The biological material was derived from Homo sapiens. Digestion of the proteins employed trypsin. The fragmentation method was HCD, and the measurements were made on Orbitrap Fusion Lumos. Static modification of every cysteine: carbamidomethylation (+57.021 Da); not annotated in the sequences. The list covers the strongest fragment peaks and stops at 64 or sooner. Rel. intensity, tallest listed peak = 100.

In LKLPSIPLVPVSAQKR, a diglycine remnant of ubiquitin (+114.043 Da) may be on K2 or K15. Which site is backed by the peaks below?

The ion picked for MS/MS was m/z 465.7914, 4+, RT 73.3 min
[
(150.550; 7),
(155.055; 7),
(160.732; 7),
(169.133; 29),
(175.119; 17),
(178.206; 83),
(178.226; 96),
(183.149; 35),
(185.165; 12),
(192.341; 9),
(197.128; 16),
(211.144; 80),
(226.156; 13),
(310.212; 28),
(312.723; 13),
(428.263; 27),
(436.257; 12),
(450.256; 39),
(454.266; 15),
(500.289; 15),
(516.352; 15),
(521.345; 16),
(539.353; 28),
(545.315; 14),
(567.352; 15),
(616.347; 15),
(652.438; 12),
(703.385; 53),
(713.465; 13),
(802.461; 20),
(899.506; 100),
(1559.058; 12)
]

The modification is assigned to K15: LKLPSIPLVPVSAQK[GG]R. ion(s): y_7++ at 450.256, y_5 at 703.385 and y_7 at 899.506 | fits: K15 | does not fit: K2.

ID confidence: 99%
Ion assignments:
175.119,y_1
545.315,y_3
616.347,y_4
703.385,y_5
899.506,y_7
450.256,y_7++
539.353,b_5
652.438,b_6
169.133,b_3-H2O++
521.345,b_5-H2O
310.212,int(PLV)